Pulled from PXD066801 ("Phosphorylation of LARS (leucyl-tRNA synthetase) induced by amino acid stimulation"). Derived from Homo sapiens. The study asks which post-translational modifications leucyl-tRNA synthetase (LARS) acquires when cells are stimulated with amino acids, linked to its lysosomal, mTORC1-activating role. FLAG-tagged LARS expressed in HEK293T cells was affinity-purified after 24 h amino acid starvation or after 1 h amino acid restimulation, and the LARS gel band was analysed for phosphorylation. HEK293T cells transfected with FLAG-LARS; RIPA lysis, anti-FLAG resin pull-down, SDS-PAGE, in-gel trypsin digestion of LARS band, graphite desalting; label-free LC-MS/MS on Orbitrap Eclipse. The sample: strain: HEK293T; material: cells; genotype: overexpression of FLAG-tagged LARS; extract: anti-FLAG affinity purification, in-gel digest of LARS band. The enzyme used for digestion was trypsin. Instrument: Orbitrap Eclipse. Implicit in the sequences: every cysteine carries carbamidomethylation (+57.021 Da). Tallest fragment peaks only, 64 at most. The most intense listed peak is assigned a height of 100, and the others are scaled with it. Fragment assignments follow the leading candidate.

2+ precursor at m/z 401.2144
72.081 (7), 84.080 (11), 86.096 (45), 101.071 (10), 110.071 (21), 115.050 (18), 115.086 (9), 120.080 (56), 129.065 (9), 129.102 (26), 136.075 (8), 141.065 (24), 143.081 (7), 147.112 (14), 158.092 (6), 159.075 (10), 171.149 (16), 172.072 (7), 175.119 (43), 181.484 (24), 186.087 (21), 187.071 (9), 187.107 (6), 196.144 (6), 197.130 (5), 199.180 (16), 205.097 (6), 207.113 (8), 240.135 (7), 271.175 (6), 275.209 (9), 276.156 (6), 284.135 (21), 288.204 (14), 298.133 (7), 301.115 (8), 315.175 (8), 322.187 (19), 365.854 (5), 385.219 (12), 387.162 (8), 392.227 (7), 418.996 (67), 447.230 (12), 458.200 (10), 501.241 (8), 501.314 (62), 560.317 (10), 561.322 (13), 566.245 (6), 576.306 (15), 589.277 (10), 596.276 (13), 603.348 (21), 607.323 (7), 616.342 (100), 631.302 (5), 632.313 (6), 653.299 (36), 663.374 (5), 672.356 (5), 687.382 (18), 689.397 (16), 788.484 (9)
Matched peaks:
| m/z | ion |
|---|---|
| 72.08 | imm V |
| 86.10 | imm L/I |
| 115.05 | b2+ |
| 158.09 | a3+ |
| 175.12 | y1+ |
| 186.09 | b3+ |
| 271.18 | y2-NH3+ |
| 288.20 | y2+ |
| 301.12 | b4+ |
| 385.22 | y3-NH3+ |
| 501.31 | y4+ |
| 616.34 | y5+ |
| 687.38 | y6+ |
Sequences that fit: {"GGADVNIR": "98%"}
Error: +0.2 ppm | Intensity explained: 35% | Backbone bonds with an ion: 5 of 7 | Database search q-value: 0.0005 | Organism: Homo sapiens | Neutral mass: 800.414 Da | Residues the ladder does not order: V5-N6